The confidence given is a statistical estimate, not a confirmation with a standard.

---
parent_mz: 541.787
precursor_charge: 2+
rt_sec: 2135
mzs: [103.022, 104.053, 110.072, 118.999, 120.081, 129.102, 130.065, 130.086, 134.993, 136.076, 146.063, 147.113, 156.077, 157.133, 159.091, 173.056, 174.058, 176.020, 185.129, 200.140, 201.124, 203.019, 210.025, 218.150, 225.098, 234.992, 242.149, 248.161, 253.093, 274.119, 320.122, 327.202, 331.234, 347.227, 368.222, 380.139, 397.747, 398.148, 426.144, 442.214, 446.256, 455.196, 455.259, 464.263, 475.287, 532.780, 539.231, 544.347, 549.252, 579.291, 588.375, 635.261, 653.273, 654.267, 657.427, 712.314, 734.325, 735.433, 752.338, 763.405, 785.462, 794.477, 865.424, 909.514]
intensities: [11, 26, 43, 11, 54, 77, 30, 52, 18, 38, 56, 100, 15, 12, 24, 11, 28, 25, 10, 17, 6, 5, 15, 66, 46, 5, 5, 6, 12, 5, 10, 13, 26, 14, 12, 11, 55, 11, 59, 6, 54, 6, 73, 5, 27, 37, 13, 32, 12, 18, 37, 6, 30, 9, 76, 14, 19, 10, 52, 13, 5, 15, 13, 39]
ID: [Carbamyl]-MNHLNVLAK - 90%
Modified residues: carbamylation on the N-terminus
Chemical formula: C46H79N15O13S
Theoretical neutral mass: 1081.5702 Da
Cleavages seen: 7 of 8
Source protein: Breast cancer anti-estrogen resistance protein 1 (BCAR1, P56945)
Position in protein: 1-9
Order taken from the database: M1-N2
Labelled peaks: 104.05 imm(M); 110.07 imm(H); 129.10 y1-H2O+; 130.09 y1-NH3+; 147.11 y1+; 157.13 LA-CO internal; 185.13 LA internal; 200.14 y2-H2O+; 201.12 y2-NH3+; 218.15 y2+; 327.20 LNV internal; 331.23 y3+; 397.75 y7++; 446.26 y8-NH3++; 464.26 HLNV internal; 532.78 parent-H2O++; 539.23 b4+; 544.35 y5+; 635.26 b5-H2O+; 653.27 b5+; 657.43 y6+; 752.34 b6+; 794.48 y7+; 865.42 b7+

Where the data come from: The sample originates from Homo sapiens. Sample conditions: strain: HUVEC; material: endothelial cell lysate immunoprecipitate; genotype: wild-type p130Cas overexpression; treatment: VEGF; time: 60 min; extract: p130Cas IP; method: nanoLC-MS/MS Q Exactive, label-free DDA. Peptides were produced with trypsin as the protease. Ions fragmented via HCD.